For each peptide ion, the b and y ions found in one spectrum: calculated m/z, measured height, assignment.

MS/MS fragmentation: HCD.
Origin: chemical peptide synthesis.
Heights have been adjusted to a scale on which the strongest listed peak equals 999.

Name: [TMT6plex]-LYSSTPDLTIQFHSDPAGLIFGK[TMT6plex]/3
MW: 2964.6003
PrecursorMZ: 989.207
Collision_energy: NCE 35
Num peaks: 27
343.2543 420 b1
376.2757 579 y1
433.2972 300 y2
506.3176 140 b2
580.3656 509 y3
593.3496 110 b3
680.3817 100 b4
685.8851 90 y11^2+
693.4497 300 y4
759.4193 50 y12^2+
781.4293 609 b5
806.5338 100 y5
823.4486 50 y13^2+
863.5552 210 y6
866.9590 130 b13^2+
934.5923 90 y7
967.9885 150 b15^2+
993.5090 440 b7
1031.6451 999 y8
1106.5931 230 b8
1146.6720 200 y9
1207.6407 330 b9
1233.7041 300 y10
1370.7629 150 y11
1448.7834 170 b11
1517.8314 70 y12
1595.8518 110 b12

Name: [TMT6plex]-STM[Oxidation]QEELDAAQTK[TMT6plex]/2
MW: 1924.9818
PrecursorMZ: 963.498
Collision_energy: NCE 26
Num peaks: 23
317.2022 170 b1
376.2757 360 y1
418.2499 140 b2
477.3234 350 y2
565.2853 100 b3
605.3820 230 y3
676.4191 180 y4
693.3439 80 b4
747.4562 999 y5
805.4007 20 y12^2+
822.3865 120 b5
862.4832 210 y6
951.4291 130 b6
975.5672 170 y7
1064.5132 90 b7
1104.6099 110 y8
1179.5400 370 b8
1233.6525 40 y9
1250.5771 60 b9
1321.6143 60 b10
1361.7109 20 y10
1449.6729 50 b11
1550.7206 30 b12

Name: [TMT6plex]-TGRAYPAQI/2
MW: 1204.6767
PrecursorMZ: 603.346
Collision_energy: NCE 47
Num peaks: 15
132.1019 692 y1
260.1605 615 y2
308.1924 692 b4^2+
331.2179 922 b1
388.2393 692 b2
389.7241 461 b5^2+
428.2504 922 y4
438.2505 999 b6^2+
473.7690 384 b7^2+
537.7983 154 b8^2+
544.3405 615 b3
615.3776 384 b4
778.4409 231 b5
875.4734 231 y8
946.5308 231 b7

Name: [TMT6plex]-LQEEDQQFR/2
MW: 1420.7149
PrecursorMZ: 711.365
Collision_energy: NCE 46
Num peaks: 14
175.1190 999 y1
322.1874 250 y2
343.2543 849 b1
450.2459 130 y3
471.3128 639 b2
578.3045 799 y4
600.3555 470 b3
693.3315 120 y5
729.3980 220 b4
822.3741 80 y6
844.4250 450 b5
951.4166 40 y7
972.4836 60 b6
1079.4752 30 y8

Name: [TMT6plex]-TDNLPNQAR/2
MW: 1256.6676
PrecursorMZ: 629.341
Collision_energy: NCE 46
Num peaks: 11
175.1190 699 y1
246.1561 130 y2
331.2179 100 b1
446.2448 679 b2
488.2576 60 y4
560.2878 999 b3
585.3104 270 y5
673.3718 470 b4
698.3944 70 y6
812.4373 290 y7
884.4675 60 b6

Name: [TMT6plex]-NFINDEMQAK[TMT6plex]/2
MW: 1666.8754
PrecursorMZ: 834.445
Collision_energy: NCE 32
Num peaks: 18
344.2131 450 b1
376.2757 320 y1
447.3128 270 y2
491.2816 430 b2
575.3714 160 y3
604.3656 240 b3
706.4119 170 y4
718.4086 120 b4
833.4355 390 b5
835.4545 999 y5
950.4814 100 y6
962.4781 210 b6
1064.5244 230 y7
1093.5186 100 b7
1177.6084 110 y8
1221.5771 120 b8
1292.6143 60 b9
1324.6769 70 y9

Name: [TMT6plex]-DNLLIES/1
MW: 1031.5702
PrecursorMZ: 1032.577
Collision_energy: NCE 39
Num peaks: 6
345.1971 519 b1
459.2401 999 b2
572.3242 709 b3
685.4082 300 b4
798.4922 40 b5
927.5349 10 b6

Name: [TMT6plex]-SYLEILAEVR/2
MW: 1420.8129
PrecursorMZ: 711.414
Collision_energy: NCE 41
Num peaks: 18
175.1190 859 y1
274.1874 799 y2
317.2022 330 b1
403.2299 40 y3
474.2671 70 y4
480.2656 240 b2
587.3511 100 y5
593.3496 210 b3
700.4352 200 y6
722.3922 999 b4
829.4778 110 y7
835.4763 579 b5
942.5618 100 y8
948.5604 240 b6
1019.5975 150 b7
1105.6252 90 y9
1148.6400 60 b8
1247.7085 130 b9

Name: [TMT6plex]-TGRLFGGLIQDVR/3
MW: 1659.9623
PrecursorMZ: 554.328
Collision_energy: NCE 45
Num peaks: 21
175.1190 430 y1
272.6739 70 b3^2+
274.1874 999 y2
331.2179 40 b1
388.2393 40 b2
389.2143 20 y3
431.2608 10 b6^2+
459.7716 110 b7^2+
516.3136 120 b8^2+
517.2729 40 y4
544.3405 10 b3
572.8557 40 b9^2+
630.3569 40 y5
636.8849 20 b10^2+
694.3984 50 b11^2+
743.4410 20 y6
800.4625 30 y7
857.4839 90 y8
918.5359 40 b7
1031.6199 50 b8
1144.7040 10 b9

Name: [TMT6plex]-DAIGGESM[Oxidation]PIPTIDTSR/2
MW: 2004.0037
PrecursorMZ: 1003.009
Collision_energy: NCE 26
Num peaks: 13
175.1190 143 y1
345.1971 571 b1
363.1987 999 y3
416.2343 428 b2
478.2256 285 y4
529.3184 714 b3
586.3398 143 b4
772.4039 571 b6
789.4101 856 y7
859.4359 143 b7
999.5469 428 y9
1006.4713 285 b8
1216.6082 285 b10

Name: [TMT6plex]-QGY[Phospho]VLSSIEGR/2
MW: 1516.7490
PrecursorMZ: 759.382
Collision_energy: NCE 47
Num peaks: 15
175.1190 649 y1
232.1404 999 y2
358.2288 410 b1
361.1830 160 y3
415.2502 410 b2
474.2671 100 y4
561.2991 120 y5
648.3311 120 y6
658.2799 470 b3
757.3483 330 b4
761.4152 80 y7
860.4836 50 y8
870.4324 90 b5
957.4644 20 b6
1160.5348 30 y10

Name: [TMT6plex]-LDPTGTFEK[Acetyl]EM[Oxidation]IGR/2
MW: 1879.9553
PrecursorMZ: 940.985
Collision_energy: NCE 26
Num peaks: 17
175.1190 20 y1
232.1404 20 y2
343.2543 130 b1
345.2245 10 y3
458.2812 999 b2
492.2599 20 y4
630.8373 10 b9^2+
656.3817 20 b4
713.4031 10 b5
791.4080 20 y6
814.4508 20 b6
920.4506 10 y7
961.5192 10 b7
1090.5618 30 b8
1389.7100 10 b10
1423.6886 100 y12
1538.7156 10 y13